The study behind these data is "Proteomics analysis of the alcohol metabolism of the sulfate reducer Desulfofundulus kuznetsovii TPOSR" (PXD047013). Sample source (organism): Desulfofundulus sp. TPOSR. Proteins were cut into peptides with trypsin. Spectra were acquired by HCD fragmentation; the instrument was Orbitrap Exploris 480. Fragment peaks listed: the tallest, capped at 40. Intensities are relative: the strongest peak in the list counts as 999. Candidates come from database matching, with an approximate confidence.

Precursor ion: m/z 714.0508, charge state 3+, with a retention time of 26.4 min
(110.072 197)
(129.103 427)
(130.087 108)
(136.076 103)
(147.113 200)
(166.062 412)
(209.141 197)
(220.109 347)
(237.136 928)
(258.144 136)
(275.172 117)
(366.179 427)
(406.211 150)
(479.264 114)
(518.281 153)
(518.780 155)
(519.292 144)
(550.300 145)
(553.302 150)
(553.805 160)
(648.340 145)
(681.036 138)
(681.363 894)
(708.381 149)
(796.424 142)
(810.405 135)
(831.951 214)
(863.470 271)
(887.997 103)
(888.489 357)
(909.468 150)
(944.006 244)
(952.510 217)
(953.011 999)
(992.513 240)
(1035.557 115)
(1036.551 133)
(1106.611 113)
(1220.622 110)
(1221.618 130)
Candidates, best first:
#1 VHELAKELDIESKELMQK (prob. 99%)
Modifications: none | Formula: C93H158N24O31S | Bonds covered: 12 of 17 | Observed mass: 2139.131 Da
Ion assignments: 110.07 [imm. H], 129.10 [y1-H2O], 130.09 [y1-NH3], 147.11 [y1], 209.14 [a2], 237.14 [b2], 258.14 [y2-NH3], 275.17 [y2], 366.18 [b3], 406.21 [y3], 479.26 [b4], 518.28 [b9++], 518.78 [b9++ M+1], 550.30 [b5], 553.30 [y9++], 553.81 [y9++ M+1], 648.34 [y5], 708.38 [precursor-NH3+++], 863.47 [y7], 952.51 [y16++], 992.51 [y8], 1035.56 [b9], 1036.55 [b9 M+1], 1220.62 [y10], 1221.62 [y10 M+1]